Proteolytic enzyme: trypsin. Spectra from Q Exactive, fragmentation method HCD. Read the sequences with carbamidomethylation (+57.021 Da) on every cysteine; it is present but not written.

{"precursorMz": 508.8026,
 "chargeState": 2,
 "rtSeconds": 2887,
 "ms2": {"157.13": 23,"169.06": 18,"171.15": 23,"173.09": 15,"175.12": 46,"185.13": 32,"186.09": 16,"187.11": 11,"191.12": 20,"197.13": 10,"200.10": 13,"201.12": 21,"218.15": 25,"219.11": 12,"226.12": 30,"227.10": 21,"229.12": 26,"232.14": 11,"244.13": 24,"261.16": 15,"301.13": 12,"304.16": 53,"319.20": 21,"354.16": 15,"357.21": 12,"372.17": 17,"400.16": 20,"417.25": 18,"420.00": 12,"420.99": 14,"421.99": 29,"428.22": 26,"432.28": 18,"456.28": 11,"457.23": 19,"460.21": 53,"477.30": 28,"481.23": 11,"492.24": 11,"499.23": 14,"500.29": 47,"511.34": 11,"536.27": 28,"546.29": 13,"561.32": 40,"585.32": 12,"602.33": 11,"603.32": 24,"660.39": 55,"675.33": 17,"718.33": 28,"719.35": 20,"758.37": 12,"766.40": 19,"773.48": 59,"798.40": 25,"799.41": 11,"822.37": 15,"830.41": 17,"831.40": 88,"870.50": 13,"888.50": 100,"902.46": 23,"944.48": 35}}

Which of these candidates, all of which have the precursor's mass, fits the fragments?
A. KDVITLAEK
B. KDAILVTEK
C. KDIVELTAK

(C)
b and y ions that find a matching peak: 6 for A, 4 for B and 12 for C.

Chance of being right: 0.99
Fragment matches: [(888.50, "y8"), (773.48, "y7"), (660.39, "y6"), (500.29, "prec-NH3 2+"), (561.32, "y5"), (226.12, "b2-H2O"), (218.15, "y2"), (244.13, "b2"), (201.12, "y2-NH3"), (319.20, "y3"), (227.10, "b2-NH3"), (457.23, "int DIVE"), (432.28, "y4"), (870.50, "b8"), (585.32, "b5"), (357.21, "b3"), (456.28, "b4")]